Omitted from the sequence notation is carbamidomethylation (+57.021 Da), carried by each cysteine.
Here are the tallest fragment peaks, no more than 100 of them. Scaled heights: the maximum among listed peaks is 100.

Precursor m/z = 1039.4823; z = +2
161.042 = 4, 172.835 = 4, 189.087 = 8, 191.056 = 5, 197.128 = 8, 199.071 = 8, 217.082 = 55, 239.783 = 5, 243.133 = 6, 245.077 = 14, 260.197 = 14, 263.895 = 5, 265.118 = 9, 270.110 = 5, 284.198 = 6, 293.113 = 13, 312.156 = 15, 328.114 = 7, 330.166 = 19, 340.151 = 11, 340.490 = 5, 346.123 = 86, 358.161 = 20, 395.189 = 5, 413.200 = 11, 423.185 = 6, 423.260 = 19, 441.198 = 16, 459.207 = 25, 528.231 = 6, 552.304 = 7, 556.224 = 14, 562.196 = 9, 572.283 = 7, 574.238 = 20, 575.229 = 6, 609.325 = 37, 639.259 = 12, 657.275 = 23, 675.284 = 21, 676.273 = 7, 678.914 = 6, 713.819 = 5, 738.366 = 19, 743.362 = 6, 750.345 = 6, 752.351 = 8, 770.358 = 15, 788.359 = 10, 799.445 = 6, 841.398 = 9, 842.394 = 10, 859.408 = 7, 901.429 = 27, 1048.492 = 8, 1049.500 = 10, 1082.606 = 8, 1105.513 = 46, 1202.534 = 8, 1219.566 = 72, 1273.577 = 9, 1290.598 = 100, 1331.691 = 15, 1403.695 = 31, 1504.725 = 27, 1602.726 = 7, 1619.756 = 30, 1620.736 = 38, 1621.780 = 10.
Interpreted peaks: 1290.598 = y11+ | 346.123 = b3+ | 1219.566 = y10+ | 217.082 = b2+ | 1105.513 = y9+ | 609.325 = y5+ | 1403.695 = y12+ | 1619.756 = y14+ | 1504.725 = y13+ | 901.429 = y7+ | 459.207 = b4+ | 657.275 = b6-H2O+ | 675.284 = b6+ | 574.238 = b5+ | 358.161 = internal DEL | 330.166 = internal LDT | 738.366 = y6+ | 423.260 = y3+ | 441.198 = b4-H2O+ | 770.358 = b7-H2O+ | 312.156 = internal LDT-H2O | 556.224 = b5-H2O+ | 245.077 = internal DE | 260.197 = y2+ | 293.113 = internal YE | 340.151 = internal DEL-H2O | 1049.500 = y8+ M+1 | 842.394 = b8-H2O+ M+1 | 788.359 = b7+ | 841.398 = b8-H2O+ | 1273.577 = y11-NH3+ | 265.118 = internal YE-CO | 189.087 = a2+ | 1048.492 = y8+ | 199.071 = b2-H2O+ | 1202.534 = y10-NH3+ | 552.304 = y4+ | 328.114 = b3-H2O+ | 1602.726 = y14-NH3+ | 859.408 = b8+ | 243.133 = internal EL
Peptide call: TDELDTLANGFYEGEYIK (almost certain)
Mods: none
Matched intensity: 80%
Bond coverage: 15 of 17
Source protein: Uncharacterized protein aq_545 (aq_545, O66822)
Location: 184-201
Taxon: Aquifex aeolicus
Precursor neutral mass: 2076.950 Da
Cleavage: one end was not made by the enzyme

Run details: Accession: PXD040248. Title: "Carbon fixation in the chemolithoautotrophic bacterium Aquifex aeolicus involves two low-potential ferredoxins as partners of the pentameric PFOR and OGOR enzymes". The analysed material came from Aquifex aeolicus. Shotgun proteomic profiling of the chemolithoautotrophic hyperthermophile Aquifex aeolicus grown on hydrogen, thiosulfate and CO2, to check which carbon fixation enzymes (reverse TCA cycle, putative Wood-Ljungdahl-like pathway) are produced. These two runs are duplicate total-protein extracts prepared with the S-Trap method; there is no experimental contrast. The sample: strain: VF5; material: cells; medium: SME mineral medium with H2/CO2 and thiosulfate; time: late exponential phase; extract: soluble fraction. Protein digestion was performed with trypsin. Data were collected with HCD fragmentation on Q Exactive.